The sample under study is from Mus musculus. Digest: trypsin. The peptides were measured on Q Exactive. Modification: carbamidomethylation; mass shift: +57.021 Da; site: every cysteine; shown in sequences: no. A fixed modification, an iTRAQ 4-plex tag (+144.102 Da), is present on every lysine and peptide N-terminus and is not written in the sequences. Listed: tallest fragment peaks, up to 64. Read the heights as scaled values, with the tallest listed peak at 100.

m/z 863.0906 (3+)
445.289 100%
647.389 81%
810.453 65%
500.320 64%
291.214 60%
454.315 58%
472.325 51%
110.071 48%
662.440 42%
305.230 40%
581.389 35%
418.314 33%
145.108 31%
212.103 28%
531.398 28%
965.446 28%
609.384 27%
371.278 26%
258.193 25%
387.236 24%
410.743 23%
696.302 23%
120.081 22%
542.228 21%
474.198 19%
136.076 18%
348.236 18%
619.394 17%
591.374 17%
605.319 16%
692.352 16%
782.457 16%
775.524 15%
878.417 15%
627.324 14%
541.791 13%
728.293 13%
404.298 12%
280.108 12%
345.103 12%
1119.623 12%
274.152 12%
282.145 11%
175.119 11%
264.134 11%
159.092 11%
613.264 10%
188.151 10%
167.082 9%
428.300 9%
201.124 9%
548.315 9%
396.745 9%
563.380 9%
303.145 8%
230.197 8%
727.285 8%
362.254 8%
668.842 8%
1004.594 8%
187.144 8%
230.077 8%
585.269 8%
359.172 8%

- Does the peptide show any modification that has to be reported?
  No, nothing to report.

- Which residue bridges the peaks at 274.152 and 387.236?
  The gap equals 113.084 and corresponds to leucine or isoleucine (L/I), which has a residue mass of 113.084.

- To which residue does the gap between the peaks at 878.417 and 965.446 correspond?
  Gap of 87.029 observed, consistent with residue mass 87.032 for serine (S).

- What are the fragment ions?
  imm F	120.081
imm Y	136.076
intact tag	145.108
int TV	201.124
int PPS-H2O	264.134
b1	274.152
int PPS	282.145
y1	291.214
y2	348.236
b2	387.236
y3	445.289
a3	472.325
b3	500.320
int PPSME	542.228
y4	605.319
int PPSMEA	613.264
a4	619.394
b4	647.389
y5	692.352
a5	782.457
b5	810.453
y7	878.417
y8	965.446

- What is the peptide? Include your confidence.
  1. ELLFYPPSMEATVSGESCPGK | 99%